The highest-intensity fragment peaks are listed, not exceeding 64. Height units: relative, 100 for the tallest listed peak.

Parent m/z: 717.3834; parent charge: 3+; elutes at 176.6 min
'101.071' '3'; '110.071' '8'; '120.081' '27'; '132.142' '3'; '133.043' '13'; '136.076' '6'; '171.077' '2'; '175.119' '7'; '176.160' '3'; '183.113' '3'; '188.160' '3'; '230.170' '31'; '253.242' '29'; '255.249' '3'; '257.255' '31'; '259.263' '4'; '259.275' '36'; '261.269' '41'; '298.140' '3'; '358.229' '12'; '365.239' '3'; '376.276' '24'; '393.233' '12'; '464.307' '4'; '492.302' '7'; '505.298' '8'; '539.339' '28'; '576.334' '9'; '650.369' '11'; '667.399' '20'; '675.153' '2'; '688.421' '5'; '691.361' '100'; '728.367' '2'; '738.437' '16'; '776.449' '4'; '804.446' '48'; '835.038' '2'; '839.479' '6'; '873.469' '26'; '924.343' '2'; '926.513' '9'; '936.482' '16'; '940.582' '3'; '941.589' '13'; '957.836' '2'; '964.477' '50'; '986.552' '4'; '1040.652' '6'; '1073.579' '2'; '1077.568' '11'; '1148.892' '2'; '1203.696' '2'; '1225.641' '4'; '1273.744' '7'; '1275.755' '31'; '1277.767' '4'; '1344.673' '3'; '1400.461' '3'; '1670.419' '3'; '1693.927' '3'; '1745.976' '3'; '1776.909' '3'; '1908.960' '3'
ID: [TMT6plex]-QFADIC[Carbamidomethyl]LFSTAQYK[TMT6plex], 99%
Monoisotopic mass: 2149.1284 Da; Cleavages seen: 13 of 13; Measured neutral mass: 2149.128 Da
Fragment matches: 376.276 is y1; 539.339 is y2; 667.399 is y3; 738.437 is y4; 839.479 is y5; 926.513 is y6; 1073.579 is y7; 358.229 is b1; 505.298 is b2; 576.334 is b3; 691.361 is b4; 804.446 is b5; 964.477 is b6; 1077.568 is b7; 650.369 is y3-17; 776.449 is a5; 936.482 is a6; 101.071 is imm Q; 120.081 is imm F; 133.043 is imm C(cam); 136.076 is imm Y; 230.170 is intact tag

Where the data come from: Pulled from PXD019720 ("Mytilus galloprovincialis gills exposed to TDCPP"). The material is from Mytilus galloprovincialis. The sample: run type: fraction series; material: gills; mixed conditions: control, solvent control (acetone) and TDCPP 10 µg/L at 7 and 28 days; extract: high pH reversed-phase peptide fraction; fraction: fraction 7. Proteins were cut into peptides with trypsin. Measurements were performed with LTQ Orbitrap Elite as the instrument.